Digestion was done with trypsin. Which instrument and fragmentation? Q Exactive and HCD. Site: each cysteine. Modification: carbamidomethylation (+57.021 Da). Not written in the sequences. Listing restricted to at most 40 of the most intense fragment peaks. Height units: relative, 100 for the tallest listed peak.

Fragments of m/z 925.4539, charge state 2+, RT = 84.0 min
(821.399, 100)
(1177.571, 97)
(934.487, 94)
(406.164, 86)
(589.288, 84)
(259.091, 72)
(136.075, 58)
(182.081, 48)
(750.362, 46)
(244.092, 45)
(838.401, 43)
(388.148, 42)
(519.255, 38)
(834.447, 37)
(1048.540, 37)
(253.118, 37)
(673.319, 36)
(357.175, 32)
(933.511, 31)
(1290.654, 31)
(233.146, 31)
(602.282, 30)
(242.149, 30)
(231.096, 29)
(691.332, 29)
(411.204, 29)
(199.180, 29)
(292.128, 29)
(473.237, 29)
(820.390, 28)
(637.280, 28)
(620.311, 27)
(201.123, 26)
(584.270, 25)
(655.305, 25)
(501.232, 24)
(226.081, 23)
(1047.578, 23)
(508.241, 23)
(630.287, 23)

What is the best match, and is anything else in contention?
EEFLTAFLQNYQLAY
Estimated confidence: 0.99

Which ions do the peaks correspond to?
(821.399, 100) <unassigned>
(1177.571, 97) <unassigned>
(934.487, 94) <unassigned>
(406.164, 86) <b3>
(589.288, 84) <unassigned>
(259.091, 72) <b2>
(136.075, 58) <immonium Y>
(182.081, 48) <y1>
(750.362, 46) <unassigned>
(244.092, 45) <unassigned>
(838.401, 43) <b7>
(388.148, 42) <b3-H2O>
(519.255, 38) <b4>
(834.447, 37) <unassigned>
(1048.540, 37) <unassigned>
(253.118, 37) <y2>
(673.319, 36) <b6-H2O>
(357.175, 32) <unassigned>
(933.511, 31) <unassigned>
(1290.654, 31) <unassigned>
(233.146, 31) <unassigned>
(602.282, 30) <b5-H2O>
(242.149, 30) <unassigned>
(231.096, 29) <a2>
(691.332, 29) <b6>
(411.204, 29) <unassigned>
(199.180, 29) <unassigned>
(292.128, 29) <unassigned>
(473.237, 29) <unassigned>
(820.390, 28) <b7-H2O>
(637.280, 28) <unassigned>
(620.311, 27) <unassigned>
(201.123, 26) <unassigned>
(584.270, 25) <unassigned>
(655.305, 25) <unassigned>
(501.232, 24) <b4-H2O>
(226.081, 23) <unassigned>
(1047.578, 23) <unassigned>
(508.241, 23) <unassigned>
(630.287, 23) <unassigned>